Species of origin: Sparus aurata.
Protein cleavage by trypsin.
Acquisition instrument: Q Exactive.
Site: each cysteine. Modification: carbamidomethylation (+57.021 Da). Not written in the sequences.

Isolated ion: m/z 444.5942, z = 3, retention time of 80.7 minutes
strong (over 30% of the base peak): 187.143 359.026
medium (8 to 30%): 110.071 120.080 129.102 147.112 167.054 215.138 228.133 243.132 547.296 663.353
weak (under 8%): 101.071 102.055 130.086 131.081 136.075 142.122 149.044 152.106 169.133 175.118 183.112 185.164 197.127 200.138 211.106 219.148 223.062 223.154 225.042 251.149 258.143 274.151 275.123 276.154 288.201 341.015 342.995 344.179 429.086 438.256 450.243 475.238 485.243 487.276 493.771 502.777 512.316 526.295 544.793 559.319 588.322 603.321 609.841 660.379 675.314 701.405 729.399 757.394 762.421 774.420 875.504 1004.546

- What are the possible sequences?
  LTLELVHHIEK (0.99)

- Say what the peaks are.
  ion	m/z
y1	147.112
y2	276.154
y4	526.295
y5	663.353
y6	762.421
y7	875.504
y7++	438.256
y8	1004.546
y8++	502.777
y9++	559.319
y10++	609.841
b2	215.138
y1-H2O	129.102
y1-NH3	130.086
y2-H2O	258.143
y8-H2O++	493.771
b2-H2O	197.127
a2	187.143
TLE internal	344.179
LVHH internal	487.276
E immonium	102.055
H immonium	110.071

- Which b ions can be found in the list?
  b2.